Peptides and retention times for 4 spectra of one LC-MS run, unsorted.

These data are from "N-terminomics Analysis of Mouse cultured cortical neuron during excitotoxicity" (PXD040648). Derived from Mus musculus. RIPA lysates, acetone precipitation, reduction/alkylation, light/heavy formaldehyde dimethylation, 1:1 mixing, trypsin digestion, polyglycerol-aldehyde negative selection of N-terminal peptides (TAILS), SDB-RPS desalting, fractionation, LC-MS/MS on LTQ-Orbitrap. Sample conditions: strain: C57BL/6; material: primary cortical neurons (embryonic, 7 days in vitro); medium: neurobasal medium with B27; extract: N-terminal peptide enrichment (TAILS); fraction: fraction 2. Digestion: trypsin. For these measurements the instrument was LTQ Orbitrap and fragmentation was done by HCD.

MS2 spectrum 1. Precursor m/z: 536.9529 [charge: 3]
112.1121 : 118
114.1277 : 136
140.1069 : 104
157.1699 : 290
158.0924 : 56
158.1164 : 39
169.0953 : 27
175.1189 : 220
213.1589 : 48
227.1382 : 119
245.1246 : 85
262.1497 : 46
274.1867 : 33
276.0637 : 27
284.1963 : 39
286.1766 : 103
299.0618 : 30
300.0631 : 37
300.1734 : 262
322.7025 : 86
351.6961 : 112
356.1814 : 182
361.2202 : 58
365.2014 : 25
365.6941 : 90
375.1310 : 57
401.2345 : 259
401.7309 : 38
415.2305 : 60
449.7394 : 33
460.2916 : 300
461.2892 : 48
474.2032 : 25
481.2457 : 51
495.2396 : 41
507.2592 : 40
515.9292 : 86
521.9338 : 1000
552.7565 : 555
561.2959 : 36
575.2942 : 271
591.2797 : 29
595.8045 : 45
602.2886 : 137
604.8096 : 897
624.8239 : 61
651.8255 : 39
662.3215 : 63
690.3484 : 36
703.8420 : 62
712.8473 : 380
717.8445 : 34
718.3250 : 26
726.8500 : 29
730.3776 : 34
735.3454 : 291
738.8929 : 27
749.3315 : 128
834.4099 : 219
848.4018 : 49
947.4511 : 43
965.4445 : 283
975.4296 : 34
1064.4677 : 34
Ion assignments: 157.1699 a1, 158.0924 y1-NH3, 175.1189 y1, 245.1246 y2-NH3, 262.1497 y2, 276.0637 int. C(+57.02)D, 286.1766 int. VVS, 322.7025 b5++, 361.2202 y3, 375.1310 int. VC(+57.02)D, 401.2345 b3, 460.2916 y4, 474.2032 int. VC(+57.02)DV, 561.2959 y9++, 575.2942 b9++, 595.8045 y10-H2O++, 604.8096 y10++, 624.8239 b10++, 662.3215 y11++, 703.8420 y12-H2O++, 712.8473 y12++, 718.3250 y6-NH3, 735.3454 y6, 834.4099 y7, 947.4511 y8-H2O, 965.4445 y8
Match: (+28.03)-K(+28.03)TDSK(+28.03)MVC(+57.02)DVVSR - probable
tR = 34.5 min

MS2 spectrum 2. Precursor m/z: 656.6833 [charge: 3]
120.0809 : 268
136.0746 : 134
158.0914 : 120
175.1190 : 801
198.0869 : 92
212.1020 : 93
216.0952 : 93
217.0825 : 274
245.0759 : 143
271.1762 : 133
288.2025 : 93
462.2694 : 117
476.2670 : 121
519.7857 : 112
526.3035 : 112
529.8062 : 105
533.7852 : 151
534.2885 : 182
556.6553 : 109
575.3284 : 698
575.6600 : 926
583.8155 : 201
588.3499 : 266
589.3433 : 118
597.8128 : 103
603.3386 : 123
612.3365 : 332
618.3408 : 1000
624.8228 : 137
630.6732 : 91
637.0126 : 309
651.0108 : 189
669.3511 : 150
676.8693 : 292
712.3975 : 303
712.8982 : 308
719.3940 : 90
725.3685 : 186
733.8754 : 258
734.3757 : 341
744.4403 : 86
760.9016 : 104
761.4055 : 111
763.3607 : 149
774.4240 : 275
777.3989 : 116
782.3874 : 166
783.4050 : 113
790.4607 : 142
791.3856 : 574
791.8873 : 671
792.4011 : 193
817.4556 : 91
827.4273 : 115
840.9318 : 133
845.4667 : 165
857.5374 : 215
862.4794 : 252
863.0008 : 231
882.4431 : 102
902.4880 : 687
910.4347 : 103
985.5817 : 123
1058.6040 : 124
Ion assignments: 120.0809 Imm-F, 158.0914 y1-NH3, 175.1190 y1, 217.0825 a2, 245.0759 b2, 271.1762 y2-NH3, 288.2025 y2, 462.2694 int. SK(+28.03)AF, 529.8062 y9++, 533.7852 b9++, 534.2885 b9++ isotope, 575.3284 y15+++, 575.6600 y15+++ isotope, 588.3499 y5, 597.8128 b11++, 603.3386 y10++, 618.3408 y16+++, 651.0108 p-NH3+++, 676.8693 y11++, 712.3975 y12++, 712.8982 y12++ isotope, 725.3685 b13-H2O++, 734.3757 b13++, 763.3607 b7, 774.4240 y6, 782.3874 b14-H2O++, 790.4607 y13++, 791.3856 b14++, 791.8873 b14++ isotope, 840.9318 b15++, 845.4667 y7, 862.4794 y15++, 902.4880 y8, 910.4347 b8, 1058.6040 y9
Match: DEGSK(+28.03)AFFK(+28.03)GAWSNVLR - probable
tR = 82.3 min

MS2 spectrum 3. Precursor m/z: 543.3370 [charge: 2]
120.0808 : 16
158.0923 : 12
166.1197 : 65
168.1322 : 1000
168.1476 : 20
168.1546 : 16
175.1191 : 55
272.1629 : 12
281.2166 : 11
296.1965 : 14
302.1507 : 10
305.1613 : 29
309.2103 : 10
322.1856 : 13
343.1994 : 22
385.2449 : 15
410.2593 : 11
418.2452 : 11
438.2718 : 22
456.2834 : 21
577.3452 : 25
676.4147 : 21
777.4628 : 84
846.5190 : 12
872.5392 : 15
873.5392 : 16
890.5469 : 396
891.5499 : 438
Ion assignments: 120.0808 Imm-F, 158.0923 y1-NH3, 168.1322 a1, 175.1191 y1, 272.1629 int. TVA, 281.2166 a2, 305.1613 y2-NH3, 309.2103 b2, 322.1856 y2, 343.1994 int. TVAA, 385.2449 int. LTVA, 410.2593 b3, 418.2452 y3-NH3, 577.3452 y5, 676.4147 y6, 777.4628 y7, 872.5392 y8-H2O, 873.5392 y8-H2O isotope, 890.5469 y8, 891.5499 y8 isotope
Match: (+32.06)-YLTVAAIFR - probable
tR = 96.6 min

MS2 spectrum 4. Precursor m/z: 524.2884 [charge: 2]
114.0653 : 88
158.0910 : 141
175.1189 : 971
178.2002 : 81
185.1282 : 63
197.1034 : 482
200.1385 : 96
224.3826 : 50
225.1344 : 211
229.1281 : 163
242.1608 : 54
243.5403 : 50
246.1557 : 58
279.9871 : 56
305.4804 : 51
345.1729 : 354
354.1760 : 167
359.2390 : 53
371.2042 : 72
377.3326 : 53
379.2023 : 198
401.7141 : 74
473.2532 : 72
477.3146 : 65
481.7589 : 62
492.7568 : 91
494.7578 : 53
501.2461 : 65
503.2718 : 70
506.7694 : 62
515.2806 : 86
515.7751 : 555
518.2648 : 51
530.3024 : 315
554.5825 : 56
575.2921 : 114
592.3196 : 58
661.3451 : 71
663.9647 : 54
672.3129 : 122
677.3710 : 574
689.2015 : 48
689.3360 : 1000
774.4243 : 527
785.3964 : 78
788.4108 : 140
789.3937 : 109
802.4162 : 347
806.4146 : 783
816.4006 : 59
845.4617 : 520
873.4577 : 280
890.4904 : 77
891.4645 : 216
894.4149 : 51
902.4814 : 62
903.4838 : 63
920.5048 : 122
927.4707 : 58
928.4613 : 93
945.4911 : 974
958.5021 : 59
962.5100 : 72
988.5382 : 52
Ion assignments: 158.0910 y1-NH3, 175.1189 y1, 185.1282 int. LA, 225.1344 b2-NH3, 229.1281 y2-NH3, 242.1608 b2, 246.1557 y2, 345.1729 b6++, 354.1760 b3-NH3, 359.2390 y3, 371.2042 b3, 401.7141 b7++, 473.2532 y8-NH3++, 481.7589 y8++, 501.2461 b4-NH3, 515.2806 p-H2O++, 515.7751 p-NH3++, 530.3024 y5, 575.2921 b5, 661.3451 a6, 672.3129 b6-NH3, 677.3710 y6, 689.3360 b6, 774.4243 a7, 785.3964 b7-NH3, 788.4108 y7-H2O, 789.3937 y7-NH3, 802.4162 b7, 806.4146 y7, 845.4617 a8, 873.4577 b8, 945.4911 y8-NH3, 962.5100 y8
Match: (+28.03)-GREFGNLAR - probable
tR = 32.7 min